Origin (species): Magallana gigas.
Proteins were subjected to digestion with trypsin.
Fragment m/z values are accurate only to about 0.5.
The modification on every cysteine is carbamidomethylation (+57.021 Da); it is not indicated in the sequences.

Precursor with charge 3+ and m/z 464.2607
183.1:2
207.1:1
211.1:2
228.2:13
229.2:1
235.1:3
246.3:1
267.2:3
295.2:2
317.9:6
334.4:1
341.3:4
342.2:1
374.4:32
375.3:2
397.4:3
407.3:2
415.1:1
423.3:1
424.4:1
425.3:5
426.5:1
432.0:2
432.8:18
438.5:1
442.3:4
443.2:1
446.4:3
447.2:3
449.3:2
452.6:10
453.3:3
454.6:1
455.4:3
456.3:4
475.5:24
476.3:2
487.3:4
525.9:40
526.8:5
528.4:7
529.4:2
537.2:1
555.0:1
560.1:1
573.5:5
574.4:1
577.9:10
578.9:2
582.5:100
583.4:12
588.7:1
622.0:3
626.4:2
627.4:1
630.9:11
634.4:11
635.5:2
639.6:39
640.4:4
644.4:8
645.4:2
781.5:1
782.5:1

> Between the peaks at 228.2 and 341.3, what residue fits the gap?
It works out to 113.1, which fits leucine or isoleucine (L/I) (residue mass 113.1).

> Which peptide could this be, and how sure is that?
INLTSDIPFSKR (very strong)

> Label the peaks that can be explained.
211.1: b2-NH3, 228.2: b2, 341.3: b3, 374.4: y6++, 425.3: b4-NH3, 426.5: b4-NH3 isotope, 432.0: y7++, 442.3: b4, 443.2: b4 isotope, 475.5: y8++, 525.9: y9++, 582.5: y10++, 626.4: b6-H2O, 634.4: y5, 635.5: y5 isotope, 639.6: y11++, 644.4: b6, 645.4: b6 isotope

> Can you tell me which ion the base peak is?
The peak at m/z 582.5 is y10++: the last 10 residues (LTSDIPFSKR), charge 2+.

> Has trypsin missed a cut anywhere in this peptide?
1, namely after K11.

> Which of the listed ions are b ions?
b2, b3, b4 and b6.

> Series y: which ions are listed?
y5, y6, y7, y8, y9, y10 and y11.